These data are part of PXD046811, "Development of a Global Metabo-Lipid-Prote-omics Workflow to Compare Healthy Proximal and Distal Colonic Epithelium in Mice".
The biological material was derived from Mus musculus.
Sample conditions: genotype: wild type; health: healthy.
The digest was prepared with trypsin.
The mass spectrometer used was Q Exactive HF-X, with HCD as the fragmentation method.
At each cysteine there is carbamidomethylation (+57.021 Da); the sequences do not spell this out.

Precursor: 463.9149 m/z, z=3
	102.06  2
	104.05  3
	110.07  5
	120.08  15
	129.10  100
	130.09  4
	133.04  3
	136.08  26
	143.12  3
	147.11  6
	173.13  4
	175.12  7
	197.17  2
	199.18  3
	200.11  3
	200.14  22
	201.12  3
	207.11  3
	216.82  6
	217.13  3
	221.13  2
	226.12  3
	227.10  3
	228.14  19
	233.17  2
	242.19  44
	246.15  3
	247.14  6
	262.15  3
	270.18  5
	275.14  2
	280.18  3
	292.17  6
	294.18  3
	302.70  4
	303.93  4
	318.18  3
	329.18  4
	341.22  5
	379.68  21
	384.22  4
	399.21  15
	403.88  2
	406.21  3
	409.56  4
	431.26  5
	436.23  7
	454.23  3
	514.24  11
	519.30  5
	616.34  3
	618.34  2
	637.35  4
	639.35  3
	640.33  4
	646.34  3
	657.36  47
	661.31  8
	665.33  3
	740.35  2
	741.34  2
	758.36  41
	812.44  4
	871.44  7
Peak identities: 175.12 y1; 262.15 y2; 399.21 y3; 200.11 y3^2+; 514.24 y4; 661.31 y5; 758.36 y6; 379.68 y6^2+; 871.44 y7; 436.23 y7^2+; 409.56 y10^3+; 292.17 b2; 406.21 b3; 519.30 b4; 740.35 y6-H2O; 741.34 y6-NH3; 275.14 b2-NH3; 341.22 internal NIL; 110.07 H immonium; 120.08 F immonium; 136.08 Y immonium
ID: YKNILPFDHSR (near certain, 99%)
PTMs: none; Elemental formula: C64H96N18O17; Precursor error: +2.0 ppm; Intensity explained: 36%; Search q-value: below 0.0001; Protein match: Tyrosine-protein phosphatase non-receptor type 6 (Ptpn6, P29351); Residues: 276-286; Order taken from the database: none